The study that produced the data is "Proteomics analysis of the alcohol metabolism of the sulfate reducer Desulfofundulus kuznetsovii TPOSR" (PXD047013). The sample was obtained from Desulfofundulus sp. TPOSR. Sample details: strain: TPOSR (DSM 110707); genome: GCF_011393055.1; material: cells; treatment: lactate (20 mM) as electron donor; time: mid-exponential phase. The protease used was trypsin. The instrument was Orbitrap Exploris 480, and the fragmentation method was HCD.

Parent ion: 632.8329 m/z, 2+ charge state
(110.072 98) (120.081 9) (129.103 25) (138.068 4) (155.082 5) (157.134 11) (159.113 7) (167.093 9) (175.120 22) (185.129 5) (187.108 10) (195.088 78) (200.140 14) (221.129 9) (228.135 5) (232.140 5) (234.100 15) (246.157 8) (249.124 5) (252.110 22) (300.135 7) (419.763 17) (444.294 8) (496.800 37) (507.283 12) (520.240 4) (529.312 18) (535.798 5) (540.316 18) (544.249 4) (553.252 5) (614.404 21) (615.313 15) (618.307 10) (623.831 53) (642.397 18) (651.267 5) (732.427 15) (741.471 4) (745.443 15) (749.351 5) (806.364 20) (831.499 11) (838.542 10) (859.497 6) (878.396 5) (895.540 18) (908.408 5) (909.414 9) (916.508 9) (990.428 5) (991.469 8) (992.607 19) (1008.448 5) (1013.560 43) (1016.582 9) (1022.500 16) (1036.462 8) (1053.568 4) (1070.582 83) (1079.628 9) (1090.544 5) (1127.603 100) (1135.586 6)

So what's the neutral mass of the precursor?
A neutral mass of 1263.651 Da follows from (m/z − 1.00728) × 2.

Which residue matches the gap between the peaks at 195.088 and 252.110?
The peaks are 57.022 apart, matching glycine (G) with residue mass 57.021.

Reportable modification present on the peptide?
None.

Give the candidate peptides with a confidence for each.
HGGPGNMGLGLVR
Conf.: near certain, 99%
Other contenders: n/a

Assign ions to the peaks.
m/z 1127.60: y12
m/z 110.07: imm(H)
m/z 1070.58: y11
m/z 195.09: b2
m/z 623.83: precursor-H2O++
m/z 1013.56: y10
m/z 175.12: y1
m/z 252.11: b3
m/z 614.40: y6
m/z 234.10: b3-H2O
m/z 745.44: y7
m/z 507.28: y10++
m/z 916.51: y9
m/z 167.09: a2
m/z 444.29: y4
m/z 878.40: b10
m/z 228.14: int GLG
m/z 535.80: y11++
m/z 155.08: int GP
m/z 1090.54: b12
m/z 651.27: b7

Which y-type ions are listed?
y1, y4, y6, y7, y9, y10, y11 and y12.

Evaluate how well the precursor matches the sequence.
Expected m/z 632.8326; deviation +0.5 ppm.

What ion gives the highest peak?
That's y12 at m/z 1127.603, in other words the last 12 residues (GGPGNMGLGLVR), charge 1+.

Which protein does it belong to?
Adenine deaminase (ade, A0A1M6IH43, Desulfofundulus thermosubterraneus), residues 457 to 469.